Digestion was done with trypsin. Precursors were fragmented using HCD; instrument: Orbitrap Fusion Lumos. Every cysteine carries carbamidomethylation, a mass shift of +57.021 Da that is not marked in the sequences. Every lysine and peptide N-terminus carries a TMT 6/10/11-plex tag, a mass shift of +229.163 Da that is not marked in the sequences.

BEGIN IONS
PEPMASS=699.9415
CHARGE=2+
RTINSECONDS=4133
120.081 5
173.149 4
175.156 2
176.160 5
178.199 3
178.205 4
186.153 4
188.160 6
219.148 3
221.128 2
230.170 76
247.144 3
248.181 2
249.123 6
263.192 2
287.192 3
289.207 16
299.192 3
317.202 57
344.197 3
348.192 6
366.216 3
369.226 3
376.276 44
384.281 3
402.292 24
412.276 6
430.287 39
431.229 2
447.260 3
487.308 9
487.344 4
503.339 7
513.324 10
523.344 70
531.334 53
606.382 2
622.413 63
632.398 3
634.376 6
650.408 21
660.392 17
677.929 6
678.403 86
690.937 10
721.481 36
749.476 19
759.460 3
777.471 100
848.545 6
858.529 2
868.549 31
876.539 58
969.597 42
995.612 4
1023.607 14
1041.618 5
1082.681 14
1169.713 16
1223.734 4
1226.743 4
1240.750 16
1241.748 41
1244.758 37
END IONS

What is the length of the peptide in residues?
Length: 8 residues.

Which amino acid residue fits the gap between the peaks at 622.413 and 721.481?
Subtraction gives 99.068, which matches the residue mass of valine (V) (99.068).

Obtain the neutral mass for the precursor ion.
1397.868 Da. Working: subtract the proton mass 1.00728 from the m/z, then multiply by 2.

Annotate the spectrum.
y1 +K = 376.276, y2 +F = 523.344, y3 +V = 622.413, y4 +V = 721.481, y5 +F = 868.549, y6 +T = 969.597, y7 +I = 1082.681, b1 +S = 317.202, b2 +I = 430.287, b3 +T = 531.334, b4 +F = 678.403, b5 +V = 777.471, b6 +V = 876.539, b7 +F = 1023.607, b2-H2O = 412.276, b3-H2O = 513.324, b4-H2O = 660.392, b5-H2O = 759.460, b6-H2O = 858.529, a1 = 289.207, a2 = 402.292, a3 = 503.339, a4 = 650.408, a5 = 749.476, a6 = 848.545, a7 = 995.612, p-H2O^2+ = 690.937, internal FV-CO = 219.148, internal TF-CO = 221.128, internal FV = 247.144, internal TF = 249.123, internal TFV = 348.192, internal TFVV = 447.260, imm F = 120.081, tag ion = 230.170

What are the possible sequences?
SITFVVFK
Probability correct: 99%

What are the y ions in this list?
y1, y2, y3, y4, y5, y6 and y7.

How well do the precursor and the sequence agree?
With a calculated m/z of 699.9417, the error comes to -0.3 ppm.

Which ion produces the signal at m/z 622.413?
The ion y3 accounts for m/z 622.413: the last 3 residues (VFK), charge 1+.

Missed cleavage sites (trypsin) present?
No site was missed.